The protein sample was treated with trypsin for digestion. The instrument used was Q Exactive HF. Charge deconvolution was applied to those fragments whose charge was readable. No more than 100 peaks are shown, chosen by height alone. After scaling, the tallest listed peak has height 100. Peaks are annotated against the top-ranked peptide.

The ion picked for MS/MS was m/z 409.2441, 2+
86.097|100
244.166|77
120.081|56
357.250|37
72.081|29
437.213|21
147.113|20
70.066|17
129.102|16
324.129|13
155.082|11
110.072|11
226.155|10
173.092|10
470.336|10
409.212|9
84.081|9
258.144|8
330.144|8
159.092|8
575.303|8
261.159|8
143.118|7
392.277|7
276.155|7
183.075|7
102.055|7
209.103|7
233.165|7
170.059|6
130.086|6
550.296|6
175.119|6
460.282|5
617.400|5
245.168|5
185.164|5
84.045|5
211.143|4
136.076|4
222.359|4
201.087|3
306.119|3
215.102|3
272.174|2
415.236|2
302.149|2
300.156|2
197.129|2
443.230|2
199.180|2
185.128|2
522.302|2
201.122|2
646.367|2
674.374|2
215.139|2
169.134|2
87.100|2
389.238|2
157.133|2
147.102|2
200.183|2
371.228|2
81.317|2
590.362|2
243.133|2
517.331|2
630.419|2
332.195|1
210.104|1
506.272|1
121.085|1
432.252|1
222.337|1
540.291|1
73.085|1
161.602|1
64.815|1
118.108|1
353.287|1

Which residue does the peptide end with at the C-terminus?
K (lysine).

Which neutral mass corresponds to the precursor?
Evaluating 2 × (m/z − 1.00728) gives 816.474 Da.

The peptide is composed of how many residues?
7 amino acid residues.

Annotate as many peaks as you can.
147.11 → y1+
244.17 → y2+
357.25 → y3+
470.34 → y4+
617.40 → y5+
201.09 → b2+
129.10 → y1-H2O+
130.09 → y1-NH3+
226.16 → y2-H2O+
183.08 → b2-H2O+
330.14 → b3-H2O+
443.23 → b4-H2O+
102.06 → a1+
173.09 → a2+
211.14 → int(LP)
233.17 → int(FL-CO)
261.16 → int(FL)
332.20 → int(AFL)
70.07 → immonium P
84.05 → immonium E-H2O
84.08 → immonium K-NH3
86.10 → immonium L/I
120.08 → immonium F
87.10 → immonium L/I M+1
121.09 → immonium F M+1
245.17 → y2+ M+1

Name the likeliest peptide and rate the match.
EAFLLPK 99%

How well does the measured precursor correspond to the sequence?
Theoretical m/z = 409.2445, thus error = -1.1 ppm.

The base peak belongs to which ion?
The ion immonium L/I accounts for m/z 86.097: the immonium ion of leucine or isoleucine.

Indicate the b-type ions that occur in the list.
b2.

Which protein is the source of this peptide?
Spermine/spermidine synthase family protein (SMACR_03851, A0A8S8ZEQ9), residues 547 to 553.